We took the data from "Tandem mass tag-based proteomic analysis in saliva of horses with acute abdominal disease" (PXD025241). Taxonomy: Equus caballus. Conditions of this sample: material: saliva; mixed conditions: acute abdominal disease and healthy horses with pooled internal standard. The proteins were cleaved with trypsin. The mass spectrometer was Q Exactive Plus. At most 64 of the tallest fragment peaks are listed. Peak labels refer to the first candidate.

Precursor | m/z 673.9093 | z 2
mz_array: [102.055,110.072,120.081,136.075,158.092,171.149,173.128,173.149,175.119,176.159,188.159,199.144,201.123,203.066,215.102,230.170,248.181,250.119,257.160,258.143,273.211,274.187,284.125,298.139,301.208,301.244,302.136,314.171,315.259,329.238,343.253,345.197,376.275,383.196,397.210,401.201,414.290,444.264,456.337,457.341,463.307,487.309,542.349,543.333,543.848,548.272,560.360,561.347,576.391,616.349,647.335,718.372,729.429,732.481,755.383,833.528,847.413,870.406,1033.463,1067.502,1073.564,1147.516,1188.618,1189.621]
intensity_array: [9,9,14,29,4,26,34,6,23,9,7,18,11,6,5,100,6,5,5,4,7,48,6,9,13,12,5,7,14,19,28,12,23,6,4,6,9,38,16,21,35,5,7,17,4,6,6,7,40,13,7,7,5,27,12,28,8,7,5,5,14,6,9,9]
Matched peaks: 171.15 a2; 199.14 b2; 230.17 tag ion; 258.14 int. TGV; 284.13 int. VDS-H2O; 302.14 int. VDS; 314.17 b3; 376.28 y1; 383.20 b4-H2O; 401.20 b4; 463.31 y2; 576.39 y3; 732.48 y5; 833.53 y6
Candidates:
1. VVDSLTGVLSK[TMT6plex] (99%)
Theoretical neutral mass: 1345.8020 Da | Precursor error: +1.5 ppm | Neutral mass: 1345.804 Da